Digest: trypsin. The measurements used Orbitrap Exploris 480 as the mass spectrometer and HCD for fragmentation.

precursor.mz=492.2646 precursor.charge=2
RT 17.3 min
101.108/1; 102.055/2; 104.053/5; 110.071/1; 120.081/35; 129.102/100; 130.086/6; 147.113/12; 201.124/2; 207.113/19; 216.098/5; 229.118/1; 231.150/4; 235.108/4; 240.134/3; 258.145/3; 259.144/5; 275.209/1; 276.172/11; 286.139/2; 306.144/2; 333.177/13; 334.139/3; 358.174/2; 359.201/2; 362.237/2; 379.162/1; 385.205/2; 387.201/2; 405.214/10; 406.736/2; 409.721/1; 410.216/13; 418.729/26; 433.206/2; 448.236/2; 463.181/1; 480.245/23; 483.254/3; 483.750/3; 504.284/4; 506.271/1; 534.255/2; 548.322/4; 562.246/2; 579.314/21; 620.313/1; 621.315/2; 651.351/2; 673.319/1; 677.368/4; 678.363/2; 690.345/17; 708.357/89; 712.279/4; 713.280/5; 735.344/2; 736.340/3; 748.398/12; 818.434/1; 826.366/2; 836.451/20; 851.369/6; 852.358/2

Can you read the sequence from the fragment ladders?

A neutral mass of 982.515 Da follows from the precursor at m/z 492.2646 with charge 2+.

y ladder (C-terminus first), start = water + proton (19.018):
y1 147.113: +128.095 = K
y 333.177: +186.064 = a gap that could be W, or A + D, or E + G
y 480.245: +147.068 = F
y 579.314: +99.069 = V
y 708.357: +129.043 = E
y 836.451: +128.094 = K
From the final y ion to the full peptide (MH+): 147.07 = F

b series, read from the N-terminus, beginning at a proton (1.007):
b2 276.172: +275.165 = a gap that could be F + K
b3 405.214: +129.042 = E
b4 504.284: +99.070 = V
b5 651.351: +147.067 = F
Final b -> MH+ less water: 314.16 = a gap that could be K + W

The steps fix FKEVF[186.064]K, where a mass stands for residues that they leave open.

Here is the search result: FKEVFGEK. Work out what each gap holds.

GE accounts for the 186.064 gap (calc. 186.064).
Its calculated mass is 982.512 Da, and the precursor gives 982.515.

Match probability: 99%
Peak annotations: 147.113 y1; 333.177 y3; 480.245 y4; 579.314 y5; 708.357 y6; 836.451 y7; 418.729 y7++; 276.172 b2; 405.214 b3; 504.284 b4; 651.351 b5; 129.102 y1-H2O; 130.086 y1-NH3; 258.145 y2-H2O; 690.345 y6-H2O; 818.434 y7-H2O; 409.721 y7-H2O++; 410.216 y7-NH3++; 259.144 b2-NH3; 387.201 b3-H2O; 483.254 prec-H2O++; 483.750 prec-NH3++; 201.124 internal EV-CO; 229.118 internal EV; 334.139 internal FGE; 433.206 internal EVFG; 101.108 immonium K; 102.055 immonium E; 120.081 immonium F
Probably mixed in: MDDNFSPR (2+, m/z 491.21): 359.201 y3; 506.271 y4; 620.313 y5; 735.344 y6